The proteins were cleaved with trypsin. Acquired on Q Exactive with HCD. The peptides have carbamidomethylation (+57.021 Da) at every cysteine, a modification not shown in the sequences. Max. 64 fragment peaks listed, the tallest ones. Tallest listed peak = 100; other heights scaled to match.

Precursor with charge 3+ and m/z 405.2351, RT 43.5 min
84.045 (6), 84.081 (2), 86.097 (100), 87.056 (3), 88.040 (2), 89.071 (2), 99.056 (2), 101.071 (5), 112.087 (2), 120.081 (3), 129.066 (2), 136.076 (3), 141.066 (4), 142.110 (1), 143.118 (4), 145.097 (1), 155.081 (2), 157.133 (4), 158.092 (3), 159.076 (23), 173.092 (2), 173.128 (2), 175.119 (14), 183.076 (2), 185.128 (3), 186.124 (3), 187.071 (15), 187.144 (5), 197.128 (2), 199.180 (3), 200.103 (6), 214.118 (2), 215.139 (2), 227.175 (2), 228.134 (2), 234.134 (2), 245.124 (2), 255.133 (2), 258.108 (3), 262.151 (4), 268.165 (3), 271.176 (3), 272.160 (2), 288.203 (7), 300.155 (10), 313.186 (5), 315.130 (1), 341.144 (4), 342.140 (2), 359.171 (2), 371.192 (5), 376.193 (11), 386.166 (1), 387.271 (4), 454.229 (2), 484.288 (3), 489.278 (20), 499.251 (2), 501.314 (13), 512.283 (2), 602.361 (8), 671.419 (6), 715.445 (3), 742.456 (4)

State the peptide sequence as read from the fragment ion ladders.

At charge 3+, a precursor m/z of 405.2351 gives a neutral mass of 1212.683 Da.

Here is the y series, read from the C-terminus and starting from water plus a proton (19.018):
y1 175.119: +156.101 = R
y2 262.151: +87.032 = S
y3 376.193: +114.042 = N
y4 489.278: +113.085 = L/I
y5 602.361: +113.083 = L/I
y6 715.445: +113.084 = L/I
Last y ion to MH+: 498.25 = residues not identified by this step

Here is the b series, read from the N-terminus and starting from a proton (1.007):
b ion 187.071: +186.064 = possibly W, or A + D, or E + G (order not shown)
b ion 300.155: +113.084 = L/I
b ion 371.192: +71.037 = A
b ion 499.251: +128.059 = Q

Putting the steps together: [186.064 Da]LAQLLLNSR. This is not a full sequence. L is written for L/I.

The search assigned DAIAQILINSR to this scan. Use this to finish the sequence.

186.064 Da is DA, whose residues add up to 186.064.
Whole peptide: calculated 1212.683 Da, measured 1212.683.

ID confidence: 99%
Fragment annotation: {"84.045": "imm. Q-NH3", "86.097": "imm. L/I", "87.056": "imm. N", "88.040": "a1", "101.071": "imm. Q", "112.087": "imm. R-NH3", "157.133": "int. AI-CO", "158.092": "y1-NH3", "159.076": "a2", "175.119": "y1", "185.128": "int. AI", "187.071": "b2", "199.180": "int. IL-CO", "200.103": "int. AQ", "227.175": "int. IL", "228.134": "int. IN", "245.124": "y2-NH3", "262.151": "y2", "272.160": "a3", "300.155": "b3", "313.186": "int. IAQ", "359.171": "y3-NH3", "371.192": "b4", "376.193": "y3", "489.278": "y4", "499.251": "b5", "602.361": "y5", "715.445": "y6"}